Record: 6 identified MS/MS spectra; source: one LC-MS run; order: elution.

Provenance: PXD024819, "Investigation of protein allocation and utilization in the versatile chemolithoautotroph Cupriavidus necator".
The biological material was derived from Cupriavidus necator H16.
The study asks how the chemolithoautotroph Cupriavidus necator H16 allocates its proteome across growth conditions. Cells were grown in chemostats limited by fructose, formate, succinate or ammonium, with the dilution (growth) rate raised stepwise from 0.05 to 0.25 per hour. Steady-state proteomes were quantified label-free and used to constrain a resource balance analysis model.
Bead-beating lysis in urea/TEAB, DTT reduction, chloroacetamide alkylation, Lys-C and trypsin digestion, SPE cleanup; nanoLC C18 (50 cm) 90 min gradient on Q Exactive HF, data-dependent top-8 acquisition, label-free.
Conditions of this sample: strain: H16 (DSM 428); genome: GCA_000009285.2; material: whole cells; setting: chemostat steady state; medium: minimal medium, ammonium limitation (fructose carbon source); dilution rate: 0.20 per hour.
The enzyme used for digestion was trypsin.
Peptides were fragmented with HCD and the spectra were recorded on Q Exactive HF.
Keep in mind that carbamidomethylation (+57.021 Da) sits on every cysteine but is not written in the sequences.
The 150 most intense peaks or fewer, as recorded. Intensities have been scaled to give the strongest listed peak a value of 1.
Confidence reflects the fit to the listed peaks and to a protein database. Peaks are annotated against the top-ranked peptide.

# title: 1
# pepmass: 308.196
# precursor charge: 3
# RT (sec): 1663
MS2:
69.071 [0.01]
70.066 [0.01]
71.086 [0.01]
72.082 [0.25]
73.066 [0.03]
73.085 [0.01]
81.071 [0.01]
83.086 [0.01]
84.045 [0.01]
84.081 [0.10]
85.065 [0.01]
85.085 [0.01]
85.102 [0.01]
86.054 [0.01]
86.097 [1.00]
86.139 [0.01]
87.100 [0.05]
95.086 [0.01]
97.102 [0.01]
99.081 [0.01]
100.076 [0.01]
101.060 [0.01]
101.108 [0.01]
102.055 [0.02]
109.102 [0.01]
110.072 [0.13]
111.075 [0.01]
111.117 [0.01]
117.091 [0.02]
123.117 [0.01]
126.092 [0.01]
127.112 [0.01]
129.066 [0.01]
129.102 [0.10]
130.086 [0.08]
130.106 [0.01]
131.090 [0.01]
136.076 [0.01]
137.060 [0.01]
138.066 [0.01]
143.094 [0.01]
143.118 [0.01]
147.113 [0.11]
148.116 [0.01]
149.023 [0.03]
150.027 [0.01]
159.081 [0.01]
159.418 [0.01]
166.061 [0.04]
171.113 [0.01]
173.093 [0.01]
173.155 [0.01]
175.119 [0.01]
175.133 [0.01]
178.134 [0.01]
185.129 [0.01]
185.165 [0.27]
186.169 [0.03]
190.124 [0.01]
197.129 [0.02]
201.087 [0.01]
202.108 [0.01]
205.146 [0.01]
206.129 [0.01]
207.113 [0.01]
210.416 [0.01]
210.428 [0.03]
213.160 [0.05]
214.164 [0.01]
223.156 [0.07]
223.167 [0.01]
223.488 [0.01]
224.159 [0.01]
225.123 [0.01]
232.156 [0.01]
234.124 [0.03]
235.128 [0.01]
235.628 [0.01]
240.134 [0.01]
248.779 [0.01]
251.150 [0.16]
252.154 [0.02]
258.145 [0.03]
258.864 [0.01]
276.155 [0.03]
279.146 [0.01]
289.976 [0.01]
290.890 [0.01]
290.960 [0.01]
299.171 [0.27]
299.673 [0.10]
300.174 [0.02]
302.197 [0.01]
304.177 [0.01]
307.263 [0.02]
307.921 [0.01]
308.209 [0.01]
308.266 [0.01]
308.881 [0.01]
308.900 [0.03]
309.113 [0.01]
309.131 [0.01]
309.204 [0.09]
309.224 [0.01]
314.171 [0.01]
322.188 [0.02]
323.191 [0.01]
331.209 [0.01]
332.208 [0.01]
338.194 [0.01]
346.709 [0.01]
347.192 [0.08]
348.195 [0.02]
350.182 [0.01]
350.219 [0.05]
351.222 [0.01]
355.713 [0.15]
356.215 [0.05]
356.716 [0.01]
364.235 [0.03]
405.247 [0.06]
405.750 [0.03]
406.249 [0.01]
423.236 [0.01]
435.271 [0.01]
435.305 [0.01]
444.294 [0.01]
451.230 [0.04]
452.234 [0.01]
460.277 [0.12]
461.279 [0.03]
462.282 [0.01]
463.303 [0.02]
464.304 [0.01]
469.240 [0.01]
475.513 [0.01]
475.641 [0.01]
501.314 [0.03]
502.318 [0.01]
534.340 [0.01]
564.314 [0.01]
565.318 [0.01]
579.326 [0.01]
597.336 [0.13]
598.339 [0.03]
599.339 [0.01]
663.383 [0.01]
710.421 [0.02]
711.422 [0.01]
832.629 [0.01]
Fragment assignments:
86.097 → imm(L/I)
299.171 → y5 2+
185.165 → a2
72.082 → imm(V)
251.150 → int LH
355.713 → y6 2+
597.336 → y5
110.072 → imm(H)
460.277 → y4
147.113 → y1
129.102 → y1-H2O
84.081 → imm(K-NH3)
299.673 → y5 2+ 13C
347.192 → y3
130.086 → y1-NH3
223.156 → int LH-CO
405.247 → y7 2+
350.219 → int VLH
356.215 → y6 2+ 13C
87.100 → imm(L/I) 13C
213.160 → b2
451.230 → int HIAE
598.339 → y5 13C
364.235 → int LHI
186.169 → a2 13C
276.155 → y2
258.145 → y2-H2O
405.750 → y7 2+ 13C
461.279 → y4 13C
710.421 → y6
252.154 → int LH 13C
322.188 → int HIA
102.055 → imm(E)
463.303 → b4
300.174 → y5 2+ 13C2
348.195 → y3 13C
185.129 → int IA
435.271 → int LHIA
73.085 → imm(V) 13C
711.422 → y6 13C
579.326 → y5-H2O
224.159 → int LH-CO 13C
356.716 → y6 2+ 13C2
599.339 → y5 13C2
452.234 → int HIAE 13C
148.116 → y1 13C
346.709 → y6-H2O 2+
314.171 → int IAE
130.106 → y1-H2O 13C
214.164 → b2 13C
111.075 → imm(H) 13C
173.093 → int AE-CO
84.045 → imm(E-H2O)
131.090 → y1-NH3 13C
435.305 → a4
201.087 → int AE
351.222 → int VLH 13C
406.249 → y7 2+ 13C2
232.156 → b4 2+
323.191 → int HIA 13C
462.282 → y4 13C2
85.085 → imm(K-NH3) 13C
464.304 → b4 13C
101.108 → imm(K)
Possible peptides:
1. LVLHIAEK	confident
PTMs: none; Elemental formula: C43H75N11O11; Share of listed intensity explained: 84%; Neutral mass: 921.566 Da; Order not fixed by the main ion series: none

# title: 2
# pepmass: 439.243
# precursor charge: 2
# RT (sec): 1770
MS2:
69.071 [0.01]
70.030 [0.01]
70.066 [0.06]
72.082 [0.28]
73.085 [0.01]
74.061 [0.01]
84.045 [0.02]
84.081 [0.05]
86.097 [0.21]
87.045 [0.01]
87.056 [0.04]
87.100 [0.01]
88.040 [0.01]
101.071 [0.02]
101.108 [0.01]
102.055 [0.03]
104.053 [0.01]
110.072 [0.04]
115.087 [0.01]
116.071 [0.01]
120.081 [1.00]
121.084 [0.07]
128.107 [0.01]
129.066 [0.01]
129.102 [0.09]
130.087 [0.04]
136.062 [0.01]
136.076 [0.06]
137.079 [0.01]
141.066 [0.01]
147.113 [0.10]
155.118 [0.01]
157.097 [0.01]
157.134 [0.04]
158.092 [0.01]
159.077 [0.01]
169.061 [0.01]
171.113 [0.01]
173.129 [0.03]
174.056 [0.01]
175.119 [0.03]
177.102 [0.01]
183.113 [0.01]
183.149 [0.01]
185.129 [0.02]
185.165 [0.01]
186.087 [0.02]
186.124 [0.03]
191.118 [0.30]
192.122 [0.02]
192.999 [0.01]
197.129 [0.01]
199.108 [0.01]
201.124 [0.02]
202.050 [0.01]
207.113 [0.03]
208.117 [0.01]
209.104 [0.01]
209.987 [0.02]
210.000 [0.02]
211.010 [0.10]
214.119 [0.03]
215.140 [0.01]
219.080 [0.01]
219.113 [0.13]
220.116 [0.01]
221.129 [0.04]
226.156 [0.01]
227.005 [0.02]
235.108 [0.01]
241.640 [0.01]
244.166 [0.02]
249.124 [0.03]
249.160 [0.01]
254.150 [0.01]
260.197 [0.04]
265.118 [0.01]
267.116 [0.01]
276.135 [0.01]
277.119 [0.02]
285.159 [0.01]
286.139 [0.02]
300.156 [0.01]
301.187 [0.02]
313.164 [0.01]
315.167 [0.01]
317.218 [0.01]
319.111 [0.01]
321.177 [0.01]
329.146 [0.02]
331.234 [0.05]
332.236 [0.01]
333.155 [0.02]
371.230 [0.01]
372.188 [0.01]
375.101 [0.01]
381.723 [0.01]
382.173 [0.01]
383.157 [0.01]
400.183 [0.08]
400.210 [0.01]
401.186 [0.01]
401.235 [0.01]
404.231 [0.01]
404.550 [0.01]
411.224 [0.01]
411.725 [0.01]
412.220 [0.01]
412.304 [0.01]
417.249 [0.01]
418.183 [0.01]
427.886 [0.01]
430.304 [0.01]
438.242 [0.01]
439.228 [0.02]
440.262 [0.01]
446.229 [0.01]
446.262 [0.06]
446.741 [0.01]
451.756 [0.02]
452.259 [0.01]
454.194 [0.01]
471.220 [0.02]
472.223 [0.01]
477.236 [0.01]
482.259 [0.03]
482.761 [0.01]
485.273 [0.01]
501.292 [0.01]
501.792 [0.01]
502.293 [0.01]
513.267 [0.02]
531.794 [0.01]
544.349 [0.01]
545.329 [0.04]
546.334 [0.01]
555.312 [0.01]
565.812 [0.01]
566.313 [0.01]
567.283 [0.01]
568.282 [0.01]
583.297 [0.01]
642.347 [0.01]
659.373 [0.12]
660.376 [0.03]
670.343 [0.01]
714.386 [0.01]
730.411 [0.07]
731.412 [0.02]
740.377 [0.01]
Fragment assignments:
120.081 → imm(F)
191.118 → a2
72.082 → imm(V)
86.097 → imm(L/I)
219.113 → b2
659.373 → y6
147.113 → y1
129.102 → y1-H2O
400.183 → int ANVD
121.084 → imm(F) 13C
730.411 → y7
446.262 → y4
84.081 → imm(K-NH3)
331.234 → y3
87.056 → imm(N)
260.197 → y2
157.134 → int AI-CO
130.087 → y1-NH3
545.329 → y5
660.376 → y6 13C
214.119 → int NV
186.124 → int NV-CO
192.122 → a2 13C
329.146 → int NVD
186.087 → int AN
731.412 → y7 13C
333.155 → b3
286.139 → int VDA
185.129 → int AI
73.085 → imm(V) 13C
642.347 → y6-NH3
401.186 → int ANVD 13C
220.116 → b2 13C
158.092 → int AN-CO
88.040 → imm(D)
546.334 → y5 13C
300.156 → int DAI
332.236 → y3 13C
87.100 → imm(L/I) 13C
101.108 → imm(K)
Possible peptides:
1. FANVDAIK	confident
PTMs: none; Elemental formula: C40H64N10O12; Share of listed intensity explained: 72%; Neutral mass: 876.471 Da; Order not fixed by the main ion series: none

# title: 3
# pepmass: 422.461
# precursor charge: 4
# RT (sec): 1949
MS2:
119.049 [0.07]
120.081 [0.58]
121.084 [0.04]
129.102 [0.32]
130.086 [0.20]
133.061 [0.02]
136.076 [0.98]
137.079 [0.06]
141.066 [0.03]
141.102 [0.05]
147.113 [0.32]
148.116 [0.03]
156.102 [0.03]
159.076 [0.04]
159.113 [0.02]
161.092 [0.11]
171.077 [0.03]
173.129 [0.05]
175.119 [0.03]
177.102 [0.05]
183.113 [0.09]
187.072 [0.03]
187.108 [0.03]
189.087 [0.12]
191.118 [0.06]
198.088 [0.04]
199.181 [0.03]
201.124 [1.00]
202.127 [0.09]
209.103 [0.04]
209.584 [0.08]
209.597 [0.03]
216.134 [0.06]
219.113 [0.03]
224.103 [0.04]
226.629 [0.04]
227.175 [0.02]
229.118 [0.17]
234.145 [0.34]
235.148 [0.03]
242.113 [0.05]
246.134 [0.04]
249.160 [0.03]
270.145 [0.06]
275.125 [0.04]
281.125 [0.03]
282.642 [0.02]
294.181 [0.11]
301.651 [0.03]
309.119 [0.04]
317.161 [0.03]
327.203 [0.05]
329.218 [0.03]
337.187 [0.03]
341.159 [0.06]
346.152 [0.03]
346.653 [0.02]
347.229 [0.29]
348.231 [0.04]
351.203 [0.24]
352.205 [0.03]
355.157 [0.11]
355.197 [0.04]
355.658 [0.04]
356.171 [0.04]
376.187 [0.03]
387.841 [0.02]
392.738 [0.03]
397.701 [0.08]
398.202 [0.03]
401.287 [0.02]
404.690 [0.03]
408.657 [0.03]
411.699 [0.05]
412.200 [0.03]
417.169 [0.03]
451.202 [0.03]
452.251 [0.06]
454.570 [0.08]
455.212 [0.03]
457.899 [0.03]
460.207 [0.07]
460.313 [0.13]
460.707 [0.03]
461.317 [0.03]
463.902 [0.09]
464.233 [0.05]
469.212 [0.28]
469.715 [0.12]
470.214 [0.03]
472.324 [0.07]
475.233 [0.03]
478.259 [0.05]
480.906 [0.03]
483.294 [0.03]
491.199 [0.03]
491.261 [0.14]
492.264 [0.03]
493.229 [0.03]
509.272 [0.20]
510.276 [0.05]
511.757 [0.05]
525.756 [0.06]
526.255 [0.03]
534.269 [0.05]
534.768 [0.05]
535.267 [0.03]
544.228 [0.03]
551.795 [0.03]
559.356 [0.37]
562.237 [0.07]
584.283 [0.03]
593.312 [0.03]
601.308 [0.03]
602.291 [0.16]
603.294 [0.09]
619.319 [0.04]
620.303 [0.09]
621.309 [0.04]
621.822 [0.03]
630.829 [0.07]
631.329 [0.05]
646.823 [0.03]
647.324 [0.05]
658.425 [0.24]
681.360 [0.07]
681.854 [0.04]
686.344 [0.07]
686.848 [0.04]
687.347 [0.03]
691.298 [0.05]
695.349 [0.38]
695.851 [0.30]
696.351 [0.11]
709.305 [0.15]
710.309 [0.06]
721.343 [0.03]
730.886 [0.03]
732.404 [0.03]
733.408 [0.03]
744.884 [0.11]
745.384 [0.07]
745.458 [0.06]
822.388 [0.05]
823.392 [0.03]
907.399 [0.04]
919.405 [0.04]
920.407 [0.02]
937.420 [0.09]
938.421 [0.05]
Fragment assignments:
201.124 → a2
120.081 → imm(F)
147.113 → y1
129.102 → y1-H2O
469.212 → b8 2+
351.203 → y3
509.272 → y5
130.086 → y1-NH3
229.118 → b2
491.261 → y5-H2O
469.715 → b8 2+ 13C
294.181 → y2
937.420 → b8
202.127 → a2 13C
620.303 → y6-NH3
460.207 → b8-H2O 2+
452.251 → y4
525.756 → b9 2+
510.276 → y5 13C
938.421 → b8 13C
647.324 → y12-H2O 2+
619.319 → y6-H2O
121.084 → imm(F) 13C
356.171 → int FAH
226.629 → y4 2+
621.309 → y6-NH3 13C
246.134 → y5-H2O 2+
919.405 → b8-H2O
352.205 → y3 13C
492.264 → y5-H2O 13C
526.255 → b9 2+ 13C
470.214 → b8 2+ 13C2
493.229 → int FAHH
460.707 → b8-H2O 2+ 13C
584.283 → b5
404.690 → b7 2+
721.343 → b6
732.404 → y7-H2O
491.199 → int HHSE
475.233 → y9-NH3 2+
376.187 → b3
148.116 → y1 13C
920.407 → b8-H2O 13C
Possible peptides:
1. DLFAHHSEIQGTGFK	confident
PTMs: none; Elemental formula: C76H111N21O23; Share of listed intensity explained: 39%; Neutral mass: 1685.815 Da; Order not fixed by the main ion series: D1-L2, A4-H5

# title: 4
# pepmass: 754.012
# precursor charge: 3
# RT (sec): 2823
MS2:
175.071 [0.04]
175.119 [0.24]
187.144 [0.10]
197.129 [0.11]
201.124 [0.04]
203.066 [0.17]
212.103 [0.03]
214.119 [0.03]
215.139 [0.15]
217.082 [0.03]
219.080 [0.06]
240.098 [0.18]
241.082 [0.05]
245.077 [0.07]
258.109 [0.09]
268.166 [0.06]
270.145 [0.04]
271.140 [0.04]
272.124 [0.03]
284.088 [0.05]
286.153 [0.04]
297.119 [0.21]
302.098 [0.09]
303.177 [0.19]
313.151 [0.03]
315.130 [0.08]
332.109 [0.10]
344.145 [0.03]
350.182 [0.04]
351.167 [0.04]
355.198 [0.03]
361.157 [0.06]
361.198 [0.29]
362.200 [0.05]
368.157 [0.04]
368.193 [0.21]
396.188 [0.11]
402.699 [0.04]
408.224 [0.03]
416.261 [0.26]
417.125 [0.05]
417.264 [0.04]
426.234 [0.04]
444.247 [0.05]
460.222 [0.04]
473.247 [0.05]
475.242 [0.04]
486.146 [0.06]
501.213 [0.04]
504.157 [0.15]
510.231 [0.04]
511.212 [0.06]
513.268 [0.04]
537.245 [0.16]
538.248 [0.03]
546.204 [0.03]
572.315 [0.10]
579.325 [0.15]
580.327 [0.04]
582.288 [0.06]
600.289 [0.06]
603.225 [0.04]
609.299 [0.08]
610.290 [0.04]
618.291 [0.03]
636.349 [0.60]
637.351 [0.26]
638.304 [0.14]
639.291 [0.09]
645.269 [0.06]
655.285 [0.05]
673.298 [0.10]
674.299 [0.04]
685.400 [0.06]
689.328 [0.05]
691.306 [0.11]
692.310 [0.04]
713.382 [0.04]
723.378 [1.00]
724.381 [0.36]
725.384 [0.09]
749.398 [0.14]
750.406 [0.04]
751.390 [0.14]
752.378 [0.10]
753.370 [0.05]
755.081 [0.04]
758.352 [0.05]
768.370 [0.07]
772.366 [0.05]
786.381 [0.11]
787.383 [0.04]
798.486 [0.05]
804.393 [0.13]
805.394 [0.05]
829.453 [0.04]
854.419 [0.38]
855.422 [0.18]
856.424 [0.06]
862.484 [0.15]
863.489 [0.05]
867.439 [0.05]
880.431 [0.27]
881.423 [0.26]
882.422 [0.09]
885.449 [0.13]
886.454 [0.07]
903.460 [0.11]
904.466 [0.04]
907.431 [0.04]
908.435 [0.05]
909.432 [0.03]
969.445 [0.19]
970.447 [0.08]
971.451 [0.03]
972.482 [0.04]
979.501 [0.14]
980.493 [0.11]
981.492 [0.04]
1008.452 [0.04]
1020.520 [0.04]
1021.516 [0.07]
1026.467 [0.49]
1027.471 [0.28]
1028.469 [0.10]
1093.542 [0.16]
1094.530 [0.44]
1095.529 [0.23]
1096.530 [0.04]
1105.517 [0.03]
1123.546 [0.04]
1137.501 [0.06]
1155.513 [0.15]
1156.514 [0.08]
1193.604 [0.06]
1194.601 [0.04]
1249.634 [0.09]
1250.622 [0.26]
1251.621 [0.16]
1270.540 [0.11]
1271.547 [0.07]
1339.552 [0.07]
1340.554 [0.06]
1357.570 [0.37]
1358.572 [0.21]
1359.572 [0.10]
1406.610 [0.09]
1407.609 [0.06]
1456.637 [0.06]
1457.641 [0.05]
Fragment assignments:
723.378 → y6
636.349 → y5
1026.467 → y9
854.419 → y7
1357.570 → y12
724.381 → y6 13C
1027.471 → y9 13C
637.351 → y5 13C
416.261 → y3
175.119 → y1
1358.572 → y12 13C
303.177 → y2
969.445 → y8
855.422 → y7 13C
203.066 → int SD
1155.513 → y10
579.325 → y4
215.139 → b2
804.393 → b8
885.449 → b9-H2O
691.306 → b7
786.381 → b8-H2O
1270.540 → y11
197.129 → b2-H2O
903.460 → b9
187.144 → a2
1359.572 → y12 13C2
332.109 → int SDE
673.298 → b7-H2O
1028.469 → y9 13C2
725.384 → y6 13C2
302.098 → int DEG
1406.610 → b14
970.447 → y8 13C
1156.514 → y10 13C
245.077 → int DE
1339.552 → y12-H2O
1271.547 → y11 13C
886.454 → b9-H2O 13C
268.166 → b3-H2O
219.080 → int MS
1456.637 → y13
856.424 → y7 13C2
1340.554 → y12-H2O 13C
1407.609 → b14 13C
361.157 → int SCL
1137.501 → y10-H2O
284.088 → int DEG-H2O
805.394 → b8 13C
1457.641 → y13 13C
444.247 → b5
417.125 → int DEGD
787.383 → b8-H2O 13C
513.268 → b6-H2O
904.466 → b9 13C
460.222 → int SCLV
426.234 → b5-H2O
175.071 → int SD-CO
692.310 → b7 13C
417.264 → y3 13C
580.327 → y4 13C
674.299 → b7-H2O 13C
286.153 → y2-NH3
1008.452 → y9-H2O
972.482 → b10-H2O
1105.517 → b11
217.082 → int DE-CO
971.451 → y8 13C2
355.198 → b4-H2O
Possible peptides:
1. LTASASCLVSDEGDMSGYLQR	confident
PTMs: only the fixed ones; Elemental formula: C92H150N26O36S2; Share of listed intensity explained: 56%; Neutral mass: 2259.014 Da; Order not fixed by the main ion series: L1-T2, A3-A5, S6-C7

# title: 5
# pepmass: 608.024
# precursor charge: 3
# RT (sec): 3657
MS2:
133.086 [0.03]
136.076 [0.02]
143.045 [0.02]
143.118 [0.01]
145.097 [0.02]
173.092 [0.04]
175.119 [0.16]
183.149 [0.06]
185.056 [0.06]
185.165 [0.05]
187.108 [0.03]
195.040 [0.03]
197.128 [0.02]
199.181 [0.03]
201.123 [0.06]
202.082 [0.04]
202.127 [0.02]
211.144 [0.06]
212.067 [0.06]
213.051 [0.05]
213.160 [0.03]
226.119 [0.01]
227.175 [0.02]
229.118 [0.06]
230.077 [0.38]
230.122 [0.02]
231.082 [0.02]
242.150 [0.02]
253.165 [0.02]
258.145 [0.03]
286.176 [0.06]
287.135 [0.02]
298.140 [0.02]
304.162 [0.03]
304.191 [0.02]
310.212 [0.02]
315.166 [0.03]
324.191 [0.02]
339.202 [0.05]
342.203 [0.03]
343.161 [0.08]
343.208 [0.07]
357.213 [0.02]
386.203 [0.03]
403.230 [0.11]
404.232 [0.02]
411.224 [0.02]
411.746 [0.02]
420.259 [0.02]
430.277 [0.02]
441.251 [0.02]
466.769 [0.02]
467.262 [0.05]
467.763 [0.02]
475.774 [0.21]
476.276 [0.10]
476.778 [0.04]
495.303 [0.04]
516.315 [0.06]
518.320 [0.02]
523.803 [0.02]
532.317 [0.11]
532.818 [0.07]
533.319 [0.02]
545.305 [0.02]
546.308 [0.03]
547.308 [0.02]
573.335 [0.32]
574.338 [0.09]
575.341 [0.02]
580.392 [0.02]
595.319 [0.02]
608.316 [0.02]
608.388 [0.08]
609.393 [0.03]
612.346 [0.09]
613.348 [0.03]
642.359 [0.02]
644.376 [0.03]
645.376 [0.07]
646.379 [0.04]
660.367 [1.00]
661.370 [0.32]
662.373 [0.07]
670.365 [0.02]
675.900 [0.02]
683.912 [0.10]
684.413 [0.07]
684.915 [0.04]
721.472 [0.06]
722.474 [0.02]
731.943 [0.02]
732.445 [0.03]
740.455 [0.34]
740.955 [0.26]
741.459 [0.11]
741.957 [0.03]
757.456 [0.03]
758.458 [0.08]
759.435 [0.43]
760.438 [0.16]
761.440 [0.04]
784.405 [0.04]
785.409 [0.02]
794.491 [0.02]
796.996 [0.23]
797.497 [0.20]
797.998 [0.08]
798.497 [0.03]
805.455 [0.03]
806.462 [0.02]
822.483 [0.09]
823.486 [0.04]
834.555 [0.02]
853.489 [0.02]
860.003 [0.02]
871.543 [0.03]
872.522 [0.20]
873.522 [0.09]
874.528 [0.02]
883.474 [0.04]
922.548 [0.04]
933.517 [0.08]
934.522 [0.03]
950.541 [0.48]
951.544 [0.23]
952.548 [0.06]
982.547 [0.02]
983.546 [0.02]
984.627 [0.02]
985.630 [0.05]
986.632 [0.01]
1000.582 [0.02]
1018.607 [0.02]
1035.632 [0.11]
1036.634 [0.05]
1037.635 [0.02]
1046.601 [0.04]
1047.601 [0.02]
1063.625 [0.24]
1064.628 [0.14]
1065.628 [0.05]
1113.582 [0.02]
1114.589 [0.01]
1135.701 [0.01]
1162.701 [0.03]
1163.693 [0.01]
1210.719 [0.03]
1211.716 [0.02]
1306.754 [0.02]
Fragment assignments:
660.367 → y6
950.541 → b8
759.435 → y7
230.077 → b2
740.455 → y13 2+
661.370 → y6 13C
573.335 → y5
740.955 → y13 2+ 13C
1063.625 → b9
796.996 → y14 2+
951.544 → b8 13C
475.774 → b8 2+
872.522 → y8
797.497 → y14 2+ 13C
760.438 → y7 13C
175.119 → y1
1064.628 → b9 13C
532.317 → b9 2+
403.230 → y3
741.459 → y13 2+ 13C2
1035.632 → a9
476.276 → b8 2+ 13C
683.912 → y12 2+
873.522 → y8 13C
822.483 → b7
612.346 → b5
574.338 → y5 13C
797.998 → y14 2+ 13C2
343.161 → b3
933.517 → b8-NH3
684.413 → y12 2+ 13C
532.818 → b9 2+ 13C
662.373 → y6 13C2
229.118 → int VE
183.149 → int PL-CO
201.123 → int VE-CO
952.548 → b8 13C2
211.144 → int PL
212.067 → b2-H2O
516.315 → y4
339.202 → int PLQ
185.165 → int IV-CO
467.262 → b8-NH3 2+
1036.634 → a9 13C
213.051 → b2-NH3
1065.628 → b9 13C2
1046.601 → b9-NH3
495.303 → int RPLQ
202.082 → a2
761.440 → y7 13C2
823.486 → b7 13C
684.915 → y12 2+ 13C2
476.778 → b8 2+ 13C2
922.548 → a8
741.957 → y13 2+ 13C3
342.203 → int IVE
613.348 → b5 13C
805.455 → b7-NH3
187.108 → int VS
304.162 → y2
934.522 → b8-NH3 13C
258.145 → int SGI
386.203 → y3-NH3
1210.719 → y11
213.160 → int IV
1162.701 → b10
798.497 → y14 2+ 13C3
315.166 → a3
199.181 → int LL-CO
794.491 → a7
874.528 → y8 13C2
1047.601 → b9-NH3 13C
324.191 → int IVE-H2O
231.082 → b2 13C
642.359 → y6-H2O
1306.754 → b12
404.232 → y3 13C
595.319 → b5-NH3
287.135 → y2-NH3
575.341 → y5 13C2
230.122 → int VE 13C
202.127 → int VE-CO 13C
467.763 → b8-NH3 2+ 13C
1000.582 → y9
1211.716 → y11 13C
466.769 → b8-H2O 2+
242.150 → int LQ
533.319 → b9 2+ 13C2
1037.635 → a9 13C2
411.746 → b7 2+
731.943 → y13-NH3 2+
227.175 → int LL
357.213 → int IVSG
523.803 → b9-NH3 2+
806.462 → b7-NH3 13C
Possible peptides:
1. DNLLRPLQIVSGIVER	confident
PTMs: none; Elemental formula: C80H140N24O24; Share of listed intensity explained: 85%; Neutral mass: 1821.050 Da; Order not fixed by the main ion series: D1-N2, P6-L7

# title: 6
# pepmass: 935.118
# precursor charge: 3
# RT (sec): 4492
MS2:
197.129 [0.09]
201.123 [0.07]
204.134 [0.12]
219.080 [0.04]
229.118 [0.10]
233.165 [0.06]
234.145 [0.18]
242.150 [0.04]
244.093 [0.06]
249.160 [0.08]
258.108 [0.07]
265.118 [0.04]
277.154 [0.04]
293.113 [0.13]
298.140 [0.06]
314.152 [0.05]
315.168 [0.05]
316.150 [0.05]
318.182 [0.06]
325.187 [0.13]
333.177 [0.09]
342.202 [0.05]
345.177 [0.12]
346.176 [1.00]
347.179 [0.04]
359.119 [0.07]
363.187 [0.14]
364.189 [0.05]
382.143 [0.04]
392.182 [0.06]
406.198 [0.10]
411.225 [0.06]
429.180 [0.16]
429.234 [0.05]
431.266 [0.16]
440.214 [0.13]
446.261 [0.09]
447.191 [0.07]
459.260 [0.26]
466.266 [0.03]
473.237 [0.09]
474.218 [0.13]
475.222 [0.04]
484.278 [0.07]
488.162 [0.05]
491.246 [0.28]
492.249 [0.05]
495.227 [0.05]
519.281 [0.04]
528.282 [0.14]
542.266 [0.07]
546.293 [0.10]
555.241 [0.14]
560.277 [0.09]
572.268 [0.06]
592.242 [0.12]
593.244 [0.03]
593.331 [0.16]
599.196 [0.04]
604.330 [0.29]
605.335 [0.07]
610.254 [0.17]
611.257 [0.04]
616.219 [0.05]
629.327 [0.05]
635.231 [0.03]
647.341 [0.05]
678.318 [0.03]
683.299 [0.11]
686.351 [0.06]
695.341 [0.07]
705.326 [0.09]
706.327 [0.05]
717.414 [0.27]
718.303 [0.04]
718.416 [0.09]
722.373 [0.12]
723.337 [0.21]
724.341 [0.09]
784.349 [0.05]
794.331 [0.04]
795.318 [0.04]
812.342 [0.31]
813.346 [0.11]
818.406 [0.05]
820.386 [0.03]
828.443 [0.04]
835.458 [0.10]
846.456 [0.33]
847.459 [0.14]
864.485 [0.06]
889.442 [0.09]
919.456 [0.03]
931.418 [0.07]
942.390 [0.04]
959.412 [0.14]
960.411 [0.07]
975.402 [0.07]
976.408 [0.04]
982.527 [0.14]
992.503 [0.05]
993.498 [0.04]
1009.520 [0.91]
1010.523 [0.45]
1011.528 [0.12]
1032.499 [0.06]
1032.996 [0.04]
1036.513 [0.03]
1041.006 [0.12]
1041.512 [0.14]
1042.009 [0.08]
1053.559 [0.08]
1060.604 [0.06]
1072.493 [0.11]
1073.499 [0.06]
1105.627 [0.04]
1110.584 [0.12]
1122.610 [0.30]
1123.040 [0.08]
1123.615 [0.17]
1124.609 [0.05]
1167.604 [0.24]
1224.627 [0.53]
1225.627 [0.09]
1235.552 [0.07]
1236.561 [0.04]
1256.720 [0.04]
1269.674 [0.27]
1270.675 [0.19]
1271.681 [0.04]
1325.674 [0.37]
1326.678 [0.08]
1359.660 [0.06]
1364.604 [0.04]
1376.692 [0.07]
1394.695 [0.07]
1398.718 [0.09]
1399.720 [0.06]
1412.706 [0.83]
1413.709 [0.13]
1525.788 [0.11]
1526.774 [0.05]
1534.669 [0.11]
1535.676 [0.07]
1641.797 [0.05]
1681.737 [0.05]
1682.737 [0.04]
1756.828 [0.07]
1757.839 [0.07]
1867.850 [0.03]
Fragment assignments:
1009.520 → y8
1010.523 → y8 13C
846.456 → y7
1122.610 → y9
604.330 → y5
491.246 → y4
1269.674 → y10
717.414 → y6
723.337 → b6
1270.675 → y10 13C
234.145 → y2
1123.615 → y9 13C
363.187 → y3
1041.512 → y17 2+ 13C
555.241 → int PVQDD
847.459 → y7 13C
325.187 → int PVQ
440.214 → int PVQD
474.218 → y4-NH3
1041.006 → y17 2+
1011.528 → y8 13C2
345.177 → y3-H2O
683.299 → int PVQDDQ
1534.669 → b13
229.118 → b2
406.198 → int IYE
560.277 → b5
718.416 → y6 13C
1398.718 → y11
473.237 → y4-H2O
705.326 → b6-H2O
724.341 → b6 13C
1042.009 → y17 2+ 13C2
1757.839 → y14 13C
695.341 → a6
201.123 → a2
359.119 → int QDD
1535.676 → b13 13C
484.278 → int ELLQ
1756.828 → y14
447.191 → int DLSM
542.266 → b5-H2O
605.335 → y5 13C
1032.499 → y17-NH3 2+
1399.720 → y11 13C
411.225 → b4-H2O
298.140 → int DLS-H2O
316.150 → int DLS
429.234 → b4
342.202 → b3
488.162 → int DDQE
1124.609 → y9 13C2
492.249 → y4 13C
1641.797 → y13
495.227 → int LSMY
364.189 → y3 13C
1681.737 → b14
706.327 → b6-H2O 13C
1271.681 → y10 13C2
828.443 → y7-H2O
382.143 → int SMY
1682.737 → b14 13C
1032.996 → y17-NH3 2+ 13C
519.281 → int IYEL
475.222 → y4-NH3 13C
820.386 → b7
919.456 → b8
1867.850 → y15-NH3
Possible peptides:
1. LDLSMYPVQDDQEFIYELLQESK	confident
PTMs: none; Elemental formula: C126H191N27O43S; Share of listed intensity explained: 47%; Neutral mass: 2802.332 Da; Order not fixed by the main ion series: L1-D2, D11-Q12, S22-K23